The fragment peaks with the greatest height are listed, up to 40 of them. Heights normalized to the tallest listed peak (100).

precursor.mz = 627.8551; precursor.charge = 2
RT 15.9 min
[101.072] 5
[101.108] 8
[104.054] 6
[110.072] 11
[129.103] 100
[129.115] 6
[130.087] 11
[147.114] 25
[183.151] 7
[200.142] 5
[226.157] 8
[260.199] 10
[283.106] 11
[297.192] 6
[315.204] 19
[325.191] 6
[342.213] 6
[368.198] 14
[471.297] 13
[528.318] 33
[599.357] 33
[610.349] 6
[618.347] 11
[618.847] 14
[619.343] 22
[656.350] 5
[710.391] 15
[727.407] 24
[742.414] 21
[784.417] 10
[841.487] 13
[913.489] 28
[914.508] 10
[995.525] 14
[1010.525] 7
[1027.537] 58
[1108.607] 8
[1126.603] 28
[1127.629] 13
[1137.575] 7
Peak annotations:
129.103 → y1-H2O+
1027.537 → y9+
599.357 → y6+
528.318 → y5+
913.489 → y8+
1126.603 → y10+
147.114 → y1+
727.407 → y7+
619.343 → precursor-NH3++
710.391 → y7-NH3+
618.847 → precursor-H2O++
995.525 → b9+
471.297 → y4+
130.087 → y1-NH3+
260.199 → y2+
784.417 → b7+
101.108 → a1+
1108.607 → b10+
1010.525 → y9-NH3+
325.191 → b3-NH3+
342.213 → b3+
101.072 → imm(Q)
656.350 → b5+
Best candidate: KVNWQAGPNLK
Conf.: 0.99
Mods: none
Formula: C57H91N17O15
Monoisotopic mass: 1253.6881 Da
Precursor mass error: +6.0 ppm
Bonds covered: 9 of 10
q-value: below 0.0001
Protein match: Lytic transglycosylase (C3Y92_03135, A0A4P6HH34)

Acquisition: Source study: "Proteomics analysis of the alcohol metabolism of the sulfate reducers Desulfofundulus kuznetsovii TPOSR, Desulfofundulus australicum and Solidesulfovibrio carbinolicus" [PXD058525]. The sample: material: cells; genotype: wild type; treatment: electron donor: ethanol; dose: 20 mM; medium: sulfate basal medium with cobalt and vitamin B12; time: mid-exponential phase. Enzyme: trypsin. Setup: Orbitrap Exploris 480, HCD.